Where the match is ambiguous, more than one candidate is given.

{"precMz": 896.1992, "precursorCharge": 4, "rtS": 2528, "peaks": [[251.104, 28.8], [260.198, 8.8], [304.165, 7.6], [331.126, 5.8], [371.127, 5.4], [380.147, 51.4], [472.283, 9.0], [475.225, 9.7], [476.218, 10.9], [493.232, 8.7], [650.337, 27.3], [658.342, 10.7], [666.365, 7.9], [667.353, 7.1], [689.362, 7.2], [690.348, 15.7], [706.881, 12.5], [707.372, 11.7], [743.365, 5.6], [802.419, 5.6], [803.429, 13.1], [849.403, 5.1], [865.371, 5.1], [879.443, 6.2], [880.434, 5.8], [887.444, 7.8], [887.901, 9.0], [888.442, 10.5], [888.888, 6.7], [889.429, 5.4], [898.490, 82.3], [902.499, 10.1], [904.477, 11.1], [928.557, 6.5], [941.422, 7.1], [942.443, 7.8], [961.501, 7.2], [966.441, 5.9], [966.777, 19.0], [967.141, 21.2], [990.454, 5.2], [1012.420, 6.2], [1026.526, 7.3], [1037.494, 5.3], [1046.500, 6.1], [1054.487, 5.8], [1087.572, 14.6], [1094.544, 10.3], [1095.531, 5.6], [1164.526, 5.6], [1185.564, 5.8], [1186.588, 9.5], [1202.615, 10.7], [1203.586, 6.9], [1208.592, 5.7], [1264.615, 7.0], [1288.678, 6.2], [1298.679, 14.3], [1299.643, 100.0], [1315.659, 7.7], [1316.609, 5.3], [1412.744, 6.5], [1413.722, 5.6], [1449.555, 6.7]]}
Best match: LLQDSGAPDGTLNIIHGQHEAVNFIC(+57.02)DH(+57.02)PDIK
Certainty: 0.40
Alternatives: none in contention
Fragment assignments: 260.198 y2, 472.283 y4, 666.365 y5, 667.353 b7-H2O, 743.365 y12(2+), 879.443 b9-H2O, 941.422 y7, 1037.494 y17(2+), 1054.487 y8, 1264.615 b24(2+)

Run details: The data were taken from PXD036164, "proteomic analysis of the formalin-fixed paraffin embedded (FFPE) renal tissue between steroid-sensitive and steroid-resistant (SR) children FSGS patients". The biological source of the sample is Homo sapiens. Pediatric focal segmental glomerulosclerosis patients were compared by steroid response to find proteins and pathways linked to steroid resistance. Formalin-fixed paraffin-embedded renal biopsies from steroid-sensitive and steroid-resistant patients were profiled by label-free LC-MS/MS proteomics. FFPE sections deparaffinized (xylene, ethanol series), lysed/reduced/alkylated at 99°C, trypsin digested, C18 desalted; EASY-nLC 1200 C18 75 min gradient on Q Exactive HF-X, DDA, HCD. The sample: material: kidney biopsy, formalin-fixed paraffin-embedded; clinical group: focal segmental glomerulosclerosis (children). The peptides come from proteins digested with trypsin. Acquired with HCD fragmentation.